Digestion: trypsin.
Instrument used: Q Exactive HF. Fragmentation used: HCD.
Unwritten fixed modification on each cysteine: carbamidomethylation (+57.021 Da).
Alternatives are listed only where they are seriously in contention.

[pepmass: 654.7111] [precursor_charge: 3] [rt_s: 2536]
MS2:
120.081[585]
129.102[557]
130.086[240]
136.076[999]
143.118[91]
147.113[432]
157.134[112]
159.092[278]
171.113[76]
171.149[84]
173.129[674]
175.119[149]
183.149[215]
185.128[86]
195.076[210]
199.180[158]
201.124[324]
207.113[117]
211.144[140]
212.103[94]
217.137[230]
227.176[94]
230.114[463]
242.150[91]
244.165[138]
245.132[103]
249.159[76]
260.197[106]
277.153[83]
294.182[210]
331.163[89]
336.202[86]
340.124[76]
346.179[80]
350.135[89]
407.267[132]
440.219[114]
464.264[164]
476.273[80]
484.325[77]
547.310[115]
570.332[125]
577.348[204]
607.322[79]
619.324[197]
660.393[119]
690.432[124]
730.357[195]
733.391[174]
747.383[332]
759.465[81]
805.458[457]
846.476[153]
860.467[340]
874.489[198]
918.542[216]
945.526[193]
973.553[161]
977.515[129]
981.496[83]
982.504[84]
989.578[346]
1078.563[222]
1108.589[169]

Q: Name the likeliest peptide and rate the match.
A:
1) VVHQLIDLALLQNNMLK	high, 99%

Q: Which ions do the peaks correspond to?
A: 147.113 = y(1) | 260.197 = y(2) | 619.324 = y(5) | 747.383 = y(6) | 860.467 = y(7) | 973.553 = y(8) | 336.202 = b(3) | 464.264 = b(4) | 577.348 = b(5) | 690.432 = b(6) | 805.458 = b(7) | 918.542 = b(8) | 989.578 = b(9) | 129.102 = y(1)-H2O | 130.086 = y(1)-NH3 | 730.357 = y(6)-NH3 | 171.149 = a(2)
Likely also present: TQTMLYYLFK, 2+, precursor 654.34. Ions: 230.114 = b(2) | 294.182 = y(2) | 331.163 = b(3) | 407.267 = y(3) | 570.332 = y(4) | 733.391 = y(5) | 846.476 = y(6) | 977.515 = y(7) | 1078.563 = y(8)